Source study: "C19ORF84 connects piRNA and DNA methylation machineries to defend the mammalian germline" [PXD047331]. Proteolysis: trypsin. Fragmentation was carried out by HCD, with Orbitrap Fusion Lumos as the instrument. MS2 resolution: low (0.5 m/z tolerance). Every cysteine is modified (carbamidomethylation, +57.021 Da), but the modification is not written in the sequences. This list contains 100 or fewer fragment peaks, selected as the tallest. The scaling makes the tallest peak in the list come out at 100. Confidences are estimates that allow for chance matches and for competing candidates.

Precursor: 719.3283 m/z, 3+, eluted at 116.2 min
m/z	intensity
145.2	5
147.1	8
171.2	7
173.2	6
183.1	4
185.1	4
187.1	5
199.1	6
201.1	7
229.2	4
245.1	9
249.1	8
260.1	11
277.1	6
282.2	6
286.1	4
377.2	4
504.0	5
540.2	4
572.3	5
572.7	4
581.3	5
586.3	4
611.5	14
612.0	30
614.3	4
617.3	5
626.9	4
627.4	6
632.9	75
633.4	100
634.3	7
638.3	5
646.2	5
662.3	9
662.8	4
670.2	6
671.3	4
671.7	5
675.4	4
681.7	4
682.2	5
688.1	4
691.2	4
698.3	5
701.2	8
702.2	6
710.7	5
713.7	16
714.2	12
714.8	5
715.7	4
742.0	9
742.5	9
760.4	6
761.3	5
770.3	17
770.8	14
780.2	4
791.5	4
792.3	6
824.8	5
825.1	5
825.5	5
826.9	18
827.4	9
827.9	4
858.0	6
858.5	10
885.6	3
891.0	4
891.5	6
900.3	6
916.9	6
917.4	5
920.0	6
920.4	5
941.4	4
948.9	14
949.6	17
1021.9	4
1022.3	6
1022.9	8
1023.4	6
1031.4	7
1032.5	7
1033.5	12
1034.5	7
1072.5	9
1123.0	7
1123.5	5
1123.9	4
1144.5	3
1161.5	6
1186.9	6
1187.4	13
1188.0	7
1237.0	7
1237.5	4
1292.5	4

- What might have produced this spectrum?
  SGDPM[Oxidation]ILSCLM[Oxidation]EHLYTEK
Chance of being right: 0.99
Runners-up: none in contention

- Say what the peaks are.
  145.2: b2
147.1: y1
260.1: b3
377.2: y3
504.0: b5
540.2: y4
617.3: b6
633.4: y15+++
714.2: y11++
770.3: y12++
826.9: y13++
948.9: y15++
1072.5: b10-H2O
1237.5: b11